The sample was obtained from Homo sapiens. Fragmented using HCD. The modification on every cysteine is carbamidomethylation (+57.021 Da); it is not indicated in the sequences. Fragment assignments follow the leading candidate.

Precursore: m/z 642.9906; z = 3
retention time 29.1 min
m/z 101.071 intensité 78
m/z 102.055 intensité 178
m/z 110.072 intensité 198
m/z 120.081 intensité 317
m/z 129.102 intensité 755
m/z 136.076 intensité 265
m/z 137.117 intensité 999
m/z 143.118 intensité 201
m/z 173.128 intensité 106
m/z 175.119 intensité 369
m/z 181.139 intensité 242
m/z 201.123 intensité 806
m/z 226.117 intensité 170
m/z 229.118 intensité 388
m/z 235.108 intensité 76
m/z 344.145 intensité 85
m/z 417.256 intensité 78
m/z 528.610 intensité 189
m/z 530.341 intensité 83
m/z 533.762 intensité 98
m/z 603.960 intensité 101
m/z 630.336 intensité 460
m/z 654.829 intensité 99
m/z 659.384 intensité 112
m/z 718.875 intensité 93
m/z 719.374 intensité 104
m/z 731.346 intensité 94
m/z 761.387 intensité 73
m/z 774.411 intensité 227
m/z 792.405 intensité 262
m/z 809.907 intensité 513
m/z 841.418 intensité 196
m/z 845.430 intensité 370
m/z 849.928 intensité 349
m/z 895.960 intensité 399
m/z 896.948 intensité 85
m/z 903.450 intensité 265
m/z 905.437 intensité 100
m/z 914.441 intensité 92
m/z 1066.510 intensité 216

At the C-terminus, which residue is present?
Arginine [R].

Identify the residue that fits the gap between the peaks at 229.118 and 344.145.
Between the peaks lies a gap of 115.027, matching aspartate (D), for which the residue mass is 115.027.

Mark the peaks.
201.12,a2
229.12,b2
175.12,y1
849.93,y13(2+)
120.08,Imm-F
903.45,y7
136.08,Imm-Y
792.41,y12(2+)
774.41,y6
1066.51,y8
841.42,y13-NH3(2+)
528.61,y12(3+)
102.06,Imm-E
659.38,y5
719.37,y11(2+)+i
905.44,y14-H2O(2+)
654.83,y10(2+)
533.76,y8(2+)
718.88,y11(2+)
914.44,y14(2+)
344.15,b3
530.34,y4
417.26,y3

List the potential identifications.
VEDFKNKYEDEINKR
Match probability: 99%